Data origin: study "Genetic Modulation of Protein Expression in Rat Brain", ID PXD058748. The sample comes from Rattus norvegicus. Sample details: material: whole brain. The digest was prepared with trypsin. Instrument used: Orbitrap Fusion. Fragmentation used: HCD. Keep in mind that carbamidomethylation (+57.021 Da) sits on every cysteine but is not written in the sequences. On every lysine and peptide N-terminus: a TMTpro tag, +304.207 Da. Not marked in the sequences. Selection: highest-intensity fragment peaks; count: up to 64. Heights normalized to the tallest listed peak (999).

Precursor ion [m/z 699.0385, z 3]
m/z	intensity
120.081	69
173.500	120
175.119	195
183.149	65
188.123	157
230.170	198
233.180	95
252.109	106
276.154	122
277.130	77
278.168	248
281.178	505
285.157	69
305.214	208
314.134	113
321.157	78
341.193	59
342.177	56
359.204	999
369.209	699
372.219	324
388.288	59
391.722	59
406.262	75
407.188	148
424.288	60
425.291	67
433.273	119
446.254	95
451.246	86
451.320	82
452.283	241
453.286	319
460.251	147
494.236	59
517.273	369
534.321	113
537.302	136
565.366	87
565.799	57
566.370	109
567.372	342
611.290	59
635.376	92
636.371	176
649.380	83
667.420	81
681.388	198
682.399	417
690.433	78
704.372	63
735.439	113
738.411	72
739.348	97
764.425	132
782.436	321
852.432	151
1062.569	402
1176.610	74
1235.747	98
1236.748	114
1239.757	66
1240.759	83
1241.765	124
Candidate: QTFTHNPLLQHDPSR
Posterior probability: 0.99
Other candidates: -
Modifications: only the fixed ones
Formula: C86[13C]7H144N26[15N]2O27
Calculated mass: 2094.0931 Da
Matched intensity: 41%
Bond coverage: 12 of 14
Observed mass: 2094.094 Da
Residues the ladder does not order: H11-D12, P13-S14
Identified fragments:
- 359.204: y3
- 1062.569: y9
- 517.273: b6(2+)
- 782.436: b4
- 452.283: internal PLLQ
- 305.214: intact tag
- 681.388: b3
- 175.119: y1
- 852.432: y7
- 460.251: b5(2+)
- 764.425: b4-18
- 433.273: b1
- 534.321: b2
- 739.348: y6
- 451.246: b5-18(2+)
- 1176.610: y10
- 120.081: imm. F
- 704.372: internal PLLQHD
- 611.290: y5
- 494.236: internal LQHD
- 341.193: y3-18
- 565.799: b7(2+)
- 342.177: y3-17